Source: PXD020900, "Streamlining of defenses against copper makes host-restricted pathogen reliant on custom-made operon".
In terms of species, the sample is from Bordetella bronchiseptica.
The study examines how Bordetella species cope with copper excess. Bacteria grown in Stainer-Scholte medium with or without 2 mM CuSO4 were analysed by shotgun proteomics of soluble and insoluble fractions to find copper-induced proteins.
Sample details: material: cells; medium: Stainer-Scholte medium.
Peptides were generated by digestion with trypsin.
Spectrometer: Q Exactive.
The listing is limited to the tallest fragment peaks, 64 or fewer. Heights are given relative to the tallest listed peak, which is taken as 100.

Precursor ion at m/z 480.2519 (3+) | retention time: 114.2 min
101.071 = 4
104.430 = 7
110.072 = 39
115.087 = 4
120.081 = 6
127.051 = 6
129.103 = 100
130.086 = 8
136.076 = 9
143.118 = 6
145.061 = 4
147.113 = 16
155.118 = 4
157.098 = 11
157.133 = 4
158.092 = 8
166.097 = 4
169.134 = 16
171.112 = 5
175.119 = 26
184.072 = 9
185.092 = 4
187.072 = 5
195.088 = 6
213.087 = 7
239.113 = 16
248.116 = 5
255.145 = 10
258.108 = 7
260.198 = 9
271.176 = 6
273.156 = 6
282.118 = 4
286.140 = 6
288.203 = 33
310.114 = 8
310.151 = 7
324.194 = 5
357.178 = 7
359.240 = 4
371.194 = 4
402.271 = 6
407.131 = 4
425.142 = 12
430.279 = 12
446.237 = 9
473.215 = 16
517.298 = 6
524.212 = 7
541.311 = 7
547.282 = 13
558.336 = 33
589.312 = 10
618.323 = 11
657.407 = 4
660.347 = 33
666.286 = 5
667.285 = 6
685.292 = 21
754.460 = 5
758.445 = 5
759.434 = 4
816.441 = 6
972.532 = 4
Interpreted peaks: 175.119 -> y1 +R | 288.203 -> y2 +L | 359.240 -> y3 +A | 430.279 -> y4 +A | 558.336 -> y5 +Q | 657.407 -> y6 +V | 754.460 -> y7 +P | 239.113 -> b2 +HT | 310.151 -> b3 +A | 473.215 -> b4 +Y | 685.292 -> b6 +PD | 158.092 -> y1-NH3 | 271.176 -> y2-NH3 | 541.311 -> y5-NH3 | 667.285 -> b6-H2O | 101.071 -> imm Q | 110.072 -> imm H | 136.076 -> imm Y
Possible sequences:
1. HTAYPDPVQAALR (99%)
Mods: none; Formula: C64H99N19O19; Mass error: -1.8 ppm; Explained intensity: 37%; Cleavages seen: 10 of 12; From protein: Pyridoxine 5'-phosphate synthase (pdxJ, Q7WH63); Location: 19-31; Organism: Bordetella bronchiseptica; Order taken from the database: H1-T2, P5-D6